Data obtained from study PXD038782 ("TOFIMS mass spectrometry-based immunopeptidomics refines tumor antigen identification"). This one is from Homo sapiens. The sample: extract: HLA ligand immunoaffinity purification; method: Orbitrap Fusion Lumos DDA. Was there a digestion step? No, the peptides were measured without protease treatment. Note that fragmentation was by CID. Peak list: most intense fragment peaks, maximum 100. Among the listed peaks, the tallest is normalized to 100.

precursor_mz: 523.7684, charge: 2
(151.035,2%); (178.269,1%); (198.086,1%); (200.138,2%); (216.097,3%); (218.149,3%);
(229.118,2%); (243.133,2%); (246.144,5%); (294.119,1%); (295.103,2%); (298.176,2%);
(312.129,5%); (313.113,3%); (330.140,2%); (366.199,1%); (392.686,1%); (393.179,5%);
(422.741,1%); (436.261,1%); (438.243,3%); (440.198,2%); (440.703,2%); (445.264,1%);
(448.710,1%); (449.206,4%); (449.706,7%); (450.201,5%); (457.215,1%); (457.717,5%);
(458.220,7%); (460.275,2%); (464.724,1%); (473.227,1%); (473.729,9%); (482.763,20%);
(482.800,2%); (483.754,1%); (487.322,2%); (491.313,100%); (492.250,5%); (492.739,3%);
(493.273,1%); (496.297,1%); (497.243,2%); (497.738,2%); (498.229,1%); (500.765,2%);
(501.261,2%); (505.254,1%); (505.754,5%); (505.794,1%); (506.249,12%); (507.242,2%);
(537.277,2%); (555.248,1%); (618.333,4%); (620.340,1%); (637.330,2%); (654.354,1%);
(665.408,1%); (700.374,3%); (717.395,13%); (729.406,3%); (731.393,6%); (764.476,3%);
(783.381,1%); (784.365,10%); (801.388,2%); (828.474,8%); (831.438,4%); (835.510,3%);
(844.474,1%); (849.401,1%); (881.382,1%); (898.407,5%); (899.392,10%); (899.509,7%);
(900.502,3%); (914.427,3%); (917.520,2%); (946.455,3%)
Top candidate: QSNPKVM(ox)NL (99%)
Theoretical neutral mass: 1045.5226 Da
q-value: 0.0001
Neutral mass: 1045.522 Da
Residues whose order the peaks leave open: Q1-S2
Assignments:
* 198.09 = b2-H2O
* 216.10 = b2
* 229.12 = y2-NH3
* 246.14 = y2
* 312.13 = b3-H2O
* 313.11 = b3-NH3
* 330.14 = b3
* 392.69 = b7-NH3 2+
* 393.18 = y3
* 449.71 = b8-NH3 2+
* 458.22 = b8 2+
* 492.25 = y4
* 537.28 = b5-H2O
* 620.34 = y5
* 637.33 = b6-NH3
* 654.35 = b6
* 700.37 = y6-NH3
* 717.40 = y6
* 783.38 = b7-H2O
* 784.37 = b7-NH3
* 801.39 = b7
* 831.44 = y7
* 898.41 = b8-NH3